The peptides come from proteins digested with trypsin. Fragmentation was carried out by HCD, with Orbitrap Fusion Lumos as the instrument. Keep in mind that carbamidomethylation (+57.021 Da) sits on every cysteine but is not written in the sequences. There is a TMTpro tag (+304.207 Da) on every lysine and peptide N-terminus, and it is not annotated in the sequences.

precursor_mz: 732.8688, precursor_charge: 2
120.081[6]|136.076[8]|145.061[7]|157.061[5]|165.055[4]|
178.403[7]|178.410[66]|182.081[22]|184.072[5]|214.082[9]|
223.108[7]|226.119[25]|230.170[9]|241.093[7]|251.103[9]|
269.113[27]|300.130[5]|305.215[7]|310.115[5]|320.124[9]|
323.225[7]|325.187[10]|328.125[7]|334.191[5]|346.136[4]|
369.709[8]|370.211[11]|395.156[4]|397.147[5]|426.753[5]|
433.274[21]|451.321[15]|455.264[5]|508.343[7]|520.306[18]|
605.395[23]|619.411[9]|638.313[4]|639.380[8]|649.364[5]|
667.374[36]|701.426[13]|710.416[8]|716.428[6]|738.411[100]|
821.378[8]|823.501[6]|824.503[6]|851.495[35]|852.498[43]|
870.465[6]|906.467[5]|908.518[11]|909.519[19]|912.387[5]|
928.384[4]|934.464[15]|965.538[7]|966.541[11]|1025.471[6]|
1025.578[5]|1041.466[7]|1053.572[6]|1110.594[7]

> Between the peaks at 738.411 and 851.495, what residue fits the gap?
That is a gap of 113.084, so it matches leucine or isoleucine (L/I) (residue mass 113.084).

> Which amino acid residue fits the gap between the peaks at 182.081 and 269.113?
gap=87.032; residue=serine (S); residue mass=87.032

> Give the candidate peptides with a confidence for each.
QSFAIGGSGSSY (confidence 99%)

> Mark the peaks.
120.081 is Imm-F, 136.076 is Imm-Y, 182.081 is y1, 251.103 is y2-H2O, 269.113 is y2, 305.215 is whole tag, 395.156 is y4-H2O, 433.274 is b1, 520.306 is b2, 639.380 is a3, 649.364 is b3-H2O, 667.374 is b3, 710.416 is a4, 738.411 is b4, 823.501 is a5, 824.503 is a5 isotope, 851.495 is b5, 908.518 is b6, 965.538 is b7

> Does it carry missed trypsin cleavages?
Count: 0.

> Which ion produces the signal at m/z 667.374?
The peak at m/z 667.374 is the ion b3, which here means the first 3 residues (QSF), charge 1+.